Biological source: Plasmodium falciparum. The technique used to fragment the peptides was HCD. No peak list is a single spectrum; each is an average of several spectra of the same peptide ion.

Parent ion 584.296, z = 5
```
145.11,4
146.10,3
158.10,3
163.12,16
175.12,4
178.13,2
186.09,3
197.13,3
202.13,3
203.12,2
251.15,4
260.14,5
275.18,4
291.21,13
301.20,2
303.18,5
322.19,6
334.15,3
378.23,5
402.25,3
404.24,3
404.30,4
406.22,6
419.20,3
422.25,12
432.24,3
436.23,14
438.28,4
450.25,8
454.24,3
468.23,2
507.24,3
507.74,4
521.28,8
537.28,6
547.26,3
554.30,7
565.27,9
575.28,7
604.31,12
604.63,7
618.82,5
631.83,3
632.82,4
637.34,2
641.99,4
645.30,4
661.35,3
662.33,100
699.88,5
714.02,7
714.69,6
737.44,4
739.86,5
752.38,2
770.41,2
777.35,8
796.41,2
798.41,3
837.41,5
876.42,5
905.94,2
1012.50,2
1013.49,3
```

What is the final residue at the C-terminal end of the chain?
R, arginine.

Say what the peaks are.
175.12 = y1 | 322.19 = y2 | 436.23 = y3 | 565.27 = y4 | 662.33 = y5 | 777.35 = y6 | 876.42 = y7 | 1013.49 = y8 | 507.24 = y8^2+ | 699.88 = y10^2+ | 837.41 = y12^2+ | 905.94 = y13^2+ | 641.99 = y14^3+ | 714.02 = y16^3+ | 202.13 = b1 | 303.18 = b2 | 450.25 = b3 | 537.28 = b4 | 419.20 = y3-NH3 | 547.26 = y4-H2O | 645.30 = y5-NH3 | 432.24 = b3-H2O | 275.18 = a2 | 422.25 = a3 | 251.15 = int(LH) | 661.35 = int(C[Carbamidomethyl]DK[iTRAQ4plex]L) | 145.11 = tag ion

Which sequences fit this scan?
* [iTRAQ4plex]-GTFSQLSELHC[Carbamidomethyl]DK[iTRAQ4plex]LHVDPENFR: 99%

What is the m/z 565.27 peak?
The peak at m/z 565.27 belongs to y4, i.e. the last 4 residues (ENFR), charge 1+.

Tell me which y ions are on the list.
y1, y2, y3, y4, y5, y6, y7, y8, y10, y12, y13, y14 and y16.

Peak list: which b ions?
b1, b2, b3 and b4.